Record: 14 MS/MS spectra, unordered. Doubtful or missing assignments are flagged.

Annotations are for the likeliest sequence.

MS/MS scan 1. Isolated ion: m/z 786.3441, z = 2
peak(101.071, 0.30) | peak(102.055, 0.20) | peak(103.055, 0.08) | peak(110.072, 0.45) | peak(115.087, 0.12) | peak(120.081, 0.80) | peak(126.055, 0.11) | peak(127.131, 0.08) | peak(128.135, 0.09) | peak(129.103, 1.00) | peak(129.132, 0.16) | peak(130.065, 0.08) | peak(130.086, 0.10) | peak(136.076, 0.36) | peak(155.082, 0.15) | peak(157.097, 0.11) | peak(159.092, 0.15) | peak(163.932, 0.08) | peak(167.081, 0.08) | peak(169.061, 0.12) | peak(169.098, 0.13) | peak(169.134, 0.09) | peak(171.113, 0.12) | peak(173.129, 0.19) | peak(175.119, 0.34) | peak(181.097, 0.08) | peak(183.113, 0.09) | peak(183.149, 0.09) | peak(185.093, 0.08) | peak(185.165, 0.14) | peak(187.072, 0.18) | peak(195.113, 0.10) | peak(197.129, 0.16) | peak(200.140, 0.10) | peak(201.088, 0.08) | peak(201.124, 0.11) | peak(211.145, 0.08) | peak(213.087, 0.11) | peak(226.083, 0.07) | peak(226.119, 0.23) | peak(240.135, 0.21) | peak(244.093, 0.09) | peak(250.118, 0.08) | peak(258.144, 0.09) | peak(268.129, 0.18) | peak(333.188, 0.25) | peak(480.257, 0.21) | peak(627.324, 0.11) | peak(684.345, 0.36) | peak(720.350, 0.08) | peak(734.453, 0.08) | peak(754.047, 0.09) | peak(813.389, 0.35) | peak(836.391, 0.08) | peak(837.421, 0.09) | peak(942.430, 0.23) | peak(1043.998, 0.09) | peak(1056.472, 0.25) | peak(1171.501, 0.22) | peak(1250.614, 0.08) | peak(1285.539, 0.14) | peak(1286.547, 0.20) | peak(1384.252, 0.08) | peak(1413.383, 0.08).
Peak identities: nothing assigned
Candidate: not identified
Measured neutral mass: 1570.674 Da

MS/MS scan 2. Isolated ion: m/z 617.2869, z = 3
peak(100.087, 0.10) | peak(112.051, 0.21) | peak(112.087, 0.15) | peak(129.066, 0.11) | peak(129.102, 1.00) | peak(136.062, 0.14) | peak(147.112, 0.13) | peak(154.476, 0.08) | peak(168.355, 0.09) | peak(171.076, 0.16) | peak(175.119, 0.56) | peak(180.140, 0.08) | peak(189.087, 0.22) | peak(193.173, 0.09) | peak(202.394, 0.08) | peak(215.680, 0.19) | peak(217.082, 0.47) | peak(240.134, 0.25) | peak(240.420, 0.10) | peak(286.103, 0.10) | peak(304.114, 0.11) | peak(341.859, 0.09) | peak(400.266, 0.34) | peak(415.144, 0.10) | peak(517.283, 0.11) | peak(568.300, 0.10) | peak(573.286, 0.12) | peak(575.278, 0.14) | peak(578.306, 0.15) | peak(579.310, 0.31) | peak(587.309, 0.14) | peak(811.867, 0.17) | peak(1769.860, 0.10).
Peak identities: nothing assigned
Candidate: no peptide assigned
Measured neutral mass: 1848.839 Da

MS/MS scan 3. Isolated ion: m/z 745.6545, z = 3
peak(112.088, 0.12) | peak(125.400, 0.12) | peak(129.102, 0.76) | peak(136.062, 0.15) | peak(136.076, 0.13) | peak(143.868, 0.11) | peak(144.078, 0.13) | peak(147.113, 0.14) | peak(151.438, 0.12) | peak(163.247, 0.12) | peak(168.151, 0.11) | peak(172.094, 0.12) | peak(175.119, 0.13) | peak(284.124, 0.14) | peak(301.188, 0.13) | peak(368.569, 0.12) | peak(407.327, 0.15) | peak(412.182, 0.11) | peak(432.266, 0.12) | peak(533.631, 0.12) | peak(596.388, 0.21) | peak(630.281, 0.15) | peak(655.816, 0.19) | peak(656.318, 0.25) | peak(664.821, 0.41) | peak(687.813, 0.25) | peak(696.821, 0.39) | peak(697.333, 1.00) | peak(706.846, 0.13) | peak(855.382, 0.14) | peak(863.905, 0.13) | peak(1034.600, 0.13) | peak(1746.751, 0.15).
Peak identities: nothing assigned
Candidate: not identified
Measured neutral mass: 2233.942 Da

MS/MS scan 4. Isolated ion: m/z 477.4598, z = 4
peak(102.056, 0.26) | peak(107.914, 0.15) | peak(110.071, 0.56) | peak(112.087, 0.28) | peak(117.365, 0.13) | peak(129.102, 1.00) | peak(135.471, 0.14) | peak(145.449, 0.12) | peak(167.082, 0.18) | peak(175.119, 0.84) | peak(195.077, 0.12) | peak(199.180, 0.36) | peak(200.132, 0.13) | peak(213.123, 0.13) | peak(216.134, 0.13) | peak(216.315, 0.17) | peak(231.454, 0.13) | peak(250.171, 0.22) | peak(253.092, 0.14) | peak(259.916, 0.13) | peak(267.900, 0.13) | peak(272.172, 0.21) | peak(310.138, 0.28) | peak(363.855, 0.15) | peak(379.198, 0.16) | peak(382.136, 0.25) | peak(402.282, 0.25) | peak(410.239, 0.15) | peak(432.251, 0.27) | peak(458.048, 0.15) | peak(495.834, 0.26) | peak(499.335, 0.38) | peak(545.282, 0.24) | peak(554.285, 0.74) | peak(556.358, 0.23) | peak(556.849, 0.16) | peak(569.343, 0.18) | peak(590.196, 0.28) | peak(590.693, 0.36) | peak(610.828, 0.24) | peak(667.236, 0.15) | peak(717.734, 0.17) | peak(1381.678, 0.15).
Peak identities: nothing assigned
Candidate: no reliable match
Measured neutral mass: 1905.810 Da

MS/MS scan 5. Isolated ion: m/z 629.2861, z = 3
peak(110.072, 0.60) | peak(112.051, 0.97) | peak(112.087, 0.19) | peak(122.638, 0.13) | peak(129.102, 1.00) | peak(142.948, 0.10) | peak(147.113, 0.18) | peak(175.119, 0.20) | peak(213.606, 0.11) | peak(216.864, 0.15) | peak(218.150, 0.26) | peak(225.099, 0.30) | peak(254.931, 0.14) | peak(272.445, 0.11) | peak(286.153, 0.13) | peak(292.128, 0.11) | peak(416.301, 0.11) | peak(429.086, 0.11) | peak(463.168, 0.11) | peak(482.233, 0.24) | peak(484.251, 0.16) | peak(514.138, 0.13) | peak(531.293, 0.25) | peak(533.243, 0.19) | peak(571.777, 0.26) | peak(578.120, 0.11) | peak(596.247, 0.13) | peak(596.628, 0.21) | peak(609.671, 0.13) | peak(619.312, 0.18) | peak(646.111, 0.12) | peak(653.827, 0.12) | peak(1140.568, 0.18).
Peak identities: nothing assigned
Candidate: no confident match
Measured neutral mass: 1884.836 Da

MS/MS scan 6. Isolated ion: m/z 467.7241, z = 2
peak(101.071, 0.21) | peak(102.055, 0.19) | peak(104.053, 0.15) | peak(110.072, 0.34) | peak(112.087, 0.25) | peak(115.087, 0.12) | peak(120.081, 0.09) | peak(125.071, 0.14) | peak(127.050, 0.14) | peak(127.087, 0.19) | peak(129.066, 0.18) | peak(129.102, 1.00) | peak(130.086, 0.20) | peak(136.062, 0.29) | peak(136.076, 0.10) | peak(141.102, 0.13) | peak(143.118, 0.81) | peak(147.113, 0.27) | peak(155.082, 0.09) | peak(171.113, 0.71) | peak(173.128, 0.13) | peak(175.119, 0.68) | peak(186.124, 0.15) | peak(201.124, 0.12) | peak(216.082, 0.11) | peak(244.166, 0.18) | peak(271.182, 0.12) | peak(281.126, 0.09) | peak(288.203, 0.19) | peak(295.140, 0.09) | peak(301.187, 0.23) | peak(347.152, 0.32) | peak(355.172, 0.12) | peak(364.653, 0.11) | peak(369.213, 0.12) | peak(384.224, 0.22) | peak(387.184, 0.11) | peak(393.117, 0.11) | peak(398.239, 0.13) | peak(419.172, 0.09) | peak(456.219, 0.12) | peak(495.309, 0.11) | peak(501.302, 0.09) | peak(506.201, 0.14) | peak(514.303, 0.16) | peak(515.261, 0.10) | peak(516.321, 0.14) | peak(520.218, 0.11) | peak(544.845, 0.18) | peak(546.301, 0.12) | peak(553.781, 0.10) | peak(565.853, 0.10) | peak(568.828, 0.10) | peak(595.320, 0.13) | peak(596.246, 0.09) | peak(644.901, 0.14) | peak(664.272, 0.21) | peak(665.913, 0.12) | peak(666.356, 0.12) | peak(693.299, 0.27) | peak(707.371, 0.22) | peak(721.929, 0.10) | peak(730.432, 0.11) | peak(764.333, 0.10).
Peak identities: 129.102 y1-18, 130.086 y1-17, 143.118 a2, 147.113 y1, 171.113 b2, 186.124 y2-18, 301.187 y3, 347.152 y6^2+, 384.224 y4-98, 393.117 int PNT[+79.9663], 595.320 y6-98, 596.246 y5, 666.356 y7-98, 693.299 y6, 764.333 y7
Candidate: GLAPNT[+79.9663]PGK (90%)
Chemical formula: C37H64N11O15P
Matched intensity: 39%
Measured neutral mass: 933.434 Da
Stretches of unproven order: G1-L2, N5-T6, P7-G8

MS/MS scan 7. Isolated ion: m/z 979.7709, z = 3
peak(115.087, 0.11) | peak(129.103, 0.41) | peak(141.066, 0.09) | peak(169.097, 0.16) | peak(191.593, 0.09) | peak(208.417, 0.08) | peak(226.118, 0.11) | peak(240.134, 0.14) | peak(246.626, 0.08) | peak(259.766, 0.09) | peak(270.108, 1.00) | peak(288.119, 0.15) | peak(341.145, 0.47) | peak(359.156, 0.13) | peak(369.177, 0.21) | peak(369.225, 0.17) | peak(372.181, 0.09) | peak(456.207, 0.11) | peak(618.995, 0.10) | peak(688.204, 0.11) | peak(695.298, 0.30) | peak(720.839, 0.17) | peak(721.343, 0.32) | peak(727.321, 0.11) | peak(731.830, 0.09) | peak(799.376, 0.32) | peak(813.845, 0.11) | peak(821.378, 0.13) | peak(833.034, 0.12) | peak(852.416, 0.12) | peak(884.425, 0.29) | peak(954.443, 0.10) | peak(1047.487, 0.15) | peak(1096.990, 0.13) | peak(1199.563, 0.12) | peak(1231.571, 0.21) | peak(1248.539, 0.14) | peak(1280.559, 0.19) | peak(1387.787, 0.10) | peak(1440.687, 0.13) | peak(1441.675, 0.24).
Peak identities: nothing assigned
Candidate: none found
Measured neutral mass: 2936.291 Da

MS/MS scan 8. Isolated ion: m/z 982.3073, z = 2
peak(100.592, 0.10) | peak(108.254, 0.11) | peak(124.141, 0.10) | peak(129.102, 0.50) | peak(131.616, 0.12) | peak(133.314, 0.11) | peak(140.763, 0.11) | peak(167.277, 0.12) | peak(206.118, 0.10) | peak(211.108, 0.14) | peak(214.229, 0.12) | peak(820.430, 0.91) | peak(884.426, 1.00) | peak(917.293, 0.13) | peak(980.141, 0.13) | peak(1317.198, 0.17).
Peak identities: nothing assigned
Candidate: unknown
Measured neutral mass: 1962.600 Da

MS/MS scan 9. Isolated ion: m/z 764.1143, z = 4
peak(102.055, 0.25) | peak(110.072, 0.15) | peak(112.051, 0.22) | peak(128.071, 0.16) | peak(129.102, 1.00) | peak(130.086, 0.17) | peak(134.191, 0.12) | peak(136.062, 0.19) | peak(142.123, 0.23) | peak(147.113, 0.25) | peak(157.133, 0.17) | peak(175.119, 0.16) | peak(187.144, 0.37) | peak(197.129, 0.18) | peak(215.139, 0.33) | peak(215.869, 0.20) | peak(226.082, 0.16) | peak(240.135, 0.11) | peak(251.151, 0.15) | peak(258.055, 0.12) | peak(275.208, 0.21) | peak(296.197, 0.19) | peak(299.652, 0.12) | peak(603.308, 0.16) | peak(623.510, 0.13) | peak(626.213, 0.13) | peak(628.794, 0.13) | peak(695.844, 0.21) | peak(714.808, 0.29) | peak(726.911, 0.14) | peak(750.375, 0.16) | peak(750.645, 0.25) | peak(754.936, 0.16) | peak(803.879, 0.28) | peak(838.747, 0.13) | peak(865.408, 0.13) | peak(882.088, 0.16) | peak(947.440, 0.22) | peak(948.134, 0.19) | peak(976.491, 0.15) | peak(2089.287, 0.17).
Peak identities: nothing assigned
Candidate: not identified
Measured neutral mass: 3052.428 Da

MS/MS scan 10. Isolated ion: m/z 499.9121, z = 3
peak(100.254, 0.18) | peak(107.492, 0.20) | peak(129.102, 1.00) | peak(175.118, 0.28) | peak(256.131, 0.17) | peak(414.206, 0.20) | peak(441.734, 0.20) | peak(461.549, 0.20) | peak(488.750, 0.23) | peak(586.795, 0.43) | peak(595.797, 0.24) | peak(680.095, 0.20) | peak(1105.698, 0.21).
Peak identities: nothing assigned
Candidate: unknown
Measured neutral mass: 1496.714 Da

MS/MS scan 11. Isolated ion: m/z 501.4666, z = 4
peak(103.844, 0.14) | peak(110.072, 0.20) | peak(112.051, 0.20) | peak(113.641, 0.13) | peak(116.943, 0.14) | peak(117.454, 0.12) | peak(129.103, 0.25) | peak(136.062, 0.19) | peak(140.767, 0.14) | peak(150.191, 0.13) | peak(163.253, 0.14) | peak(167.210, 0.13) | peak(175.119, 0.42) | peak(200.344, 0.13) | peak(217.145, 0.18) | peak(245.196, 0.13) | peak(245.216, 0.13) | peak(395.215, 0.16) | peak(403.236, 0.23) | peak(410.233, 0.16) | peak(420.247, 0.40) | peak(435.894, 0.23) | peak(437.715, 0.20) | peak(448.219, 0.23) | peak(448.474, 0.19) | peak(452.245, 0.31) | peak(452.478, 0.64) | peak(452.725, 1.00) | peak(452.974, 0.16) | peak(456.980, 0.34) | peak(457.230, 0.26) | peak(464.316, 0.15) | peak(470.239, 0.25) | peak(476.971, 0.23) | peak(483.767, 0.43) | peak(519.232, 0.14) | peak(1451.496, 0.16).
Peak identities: nothing assigned
Candidate: unassigned
Measured neutral mass: 2001.837 Da

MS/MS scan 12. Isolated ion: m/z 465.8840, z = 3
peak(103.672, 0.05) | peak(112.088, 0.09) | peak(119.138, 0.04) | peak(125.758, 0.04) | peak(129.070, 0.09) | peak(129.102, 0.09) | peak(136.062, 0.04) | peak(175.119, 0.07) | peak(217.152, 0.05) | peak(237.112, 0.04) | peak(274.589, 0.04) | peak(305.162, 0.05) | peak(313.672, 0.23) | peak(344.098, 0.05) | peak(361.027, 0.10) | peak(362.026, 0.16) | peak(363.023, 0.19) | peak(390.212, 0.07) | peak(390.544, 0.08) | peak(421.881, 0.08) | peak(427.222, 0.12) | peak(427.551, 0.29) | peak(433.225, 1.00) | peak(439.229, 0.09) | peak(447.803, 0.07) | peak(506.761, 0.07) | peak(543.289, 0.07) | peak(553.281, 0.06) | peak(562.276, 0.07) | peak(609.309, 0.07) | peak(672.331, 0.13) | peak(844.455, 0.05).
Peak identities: nothing assigned
Candidate: unknown
Measured neutral mass: 1394.630 Da

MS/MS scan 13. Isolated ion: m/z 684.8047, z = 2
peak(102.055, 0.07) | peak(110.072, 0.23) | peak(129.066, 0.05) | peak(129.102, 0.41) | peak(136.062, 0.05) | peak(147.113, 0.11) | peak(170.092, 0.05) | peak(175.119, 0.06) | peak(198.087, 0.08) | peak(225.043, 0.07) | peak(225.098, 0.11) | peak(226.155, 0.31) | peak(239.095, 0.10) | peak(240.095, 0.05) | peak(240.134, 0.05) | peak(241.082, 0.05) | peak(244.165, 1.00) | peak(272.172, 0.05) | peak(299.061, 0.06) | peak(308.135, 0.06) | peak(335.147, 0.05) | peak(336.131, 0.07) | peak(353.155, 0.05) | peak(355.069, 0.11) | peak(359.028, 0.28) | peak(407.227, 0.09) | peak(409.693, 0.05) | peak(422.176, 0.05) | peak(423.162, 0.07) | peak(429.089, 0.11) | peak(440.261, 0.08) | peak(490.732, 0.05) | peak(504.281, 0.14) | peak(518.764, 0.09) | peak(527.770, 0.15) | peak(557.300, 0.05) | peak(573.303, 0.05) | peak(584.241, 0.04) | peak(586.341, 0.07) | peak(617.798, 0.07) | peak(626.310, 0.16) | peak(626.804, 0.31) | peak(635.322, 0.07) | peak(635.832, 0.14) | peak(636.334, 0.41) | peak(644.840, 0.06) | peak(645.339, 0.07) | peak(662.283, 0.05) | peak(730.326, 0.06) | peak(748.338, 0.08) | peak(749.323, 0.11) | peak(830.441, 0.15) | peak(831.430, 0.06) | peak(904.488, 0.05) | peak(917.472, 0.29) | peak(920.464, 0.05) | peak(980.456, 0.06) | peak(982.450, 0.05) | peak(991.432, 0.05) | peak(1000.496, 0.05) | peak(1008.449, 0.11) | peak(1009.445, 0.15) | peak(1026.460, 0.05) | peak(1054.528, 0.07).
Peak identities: nothing assigned
Candidate: unidentified
Measured neutral mass: 1367.595 Da

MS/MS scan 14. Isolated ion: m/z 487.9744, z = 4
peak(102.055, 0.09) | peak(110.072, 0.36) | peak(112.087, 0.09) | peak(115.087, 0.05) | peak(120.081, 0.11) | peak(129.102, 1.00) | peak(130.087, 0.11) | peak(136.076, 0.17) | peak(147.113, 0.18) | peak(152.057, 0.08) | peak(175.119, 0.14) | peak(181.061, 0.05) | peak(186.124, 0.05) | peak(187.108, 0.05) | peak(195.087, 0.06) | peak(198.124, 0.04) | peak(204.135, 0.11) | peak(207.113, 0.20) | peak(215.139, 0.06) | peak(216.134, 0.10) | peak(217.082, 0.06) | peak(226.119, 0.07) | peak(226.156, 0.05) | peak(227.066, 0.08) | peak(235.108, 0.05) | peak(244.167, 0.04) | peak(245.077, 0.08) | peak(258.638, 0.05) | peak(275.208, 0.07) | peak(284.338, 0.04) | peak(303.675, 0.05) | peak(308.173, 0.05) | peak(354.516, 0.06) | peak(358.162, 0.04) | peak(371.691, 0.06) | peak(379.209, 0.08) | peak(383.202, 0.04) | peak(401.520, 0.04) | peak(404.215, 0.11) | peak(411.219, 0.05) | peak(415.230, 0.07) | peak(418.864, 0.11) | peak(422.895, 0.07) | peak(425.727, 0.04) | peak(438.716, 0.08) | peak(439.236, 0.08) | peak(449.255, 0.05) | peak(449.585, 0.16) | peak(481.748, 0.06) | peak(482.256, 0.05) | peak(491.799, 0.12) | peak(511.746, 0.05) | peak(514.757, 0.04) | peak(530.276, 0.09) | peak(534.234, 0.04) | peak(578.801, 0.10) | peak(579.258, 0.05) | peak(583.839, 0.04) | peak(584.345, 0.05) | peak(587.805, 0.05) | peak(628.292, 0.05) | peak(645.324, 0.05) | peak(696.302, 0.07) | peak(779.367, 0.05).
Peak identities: nothing assigned
Candidate: unidentified
Measured neutral mass: 1947.868 Da

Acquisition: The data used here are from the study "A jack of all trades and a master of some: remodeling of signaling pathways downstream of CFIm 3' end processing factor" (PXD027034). The specimen is from Homo sapiens. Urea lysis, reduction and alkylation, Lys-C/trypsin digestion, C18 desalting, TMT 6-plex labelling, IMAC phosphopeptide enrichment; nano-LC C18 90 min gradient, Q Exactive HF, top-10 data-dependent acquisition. Acquired on Q Exactive HF.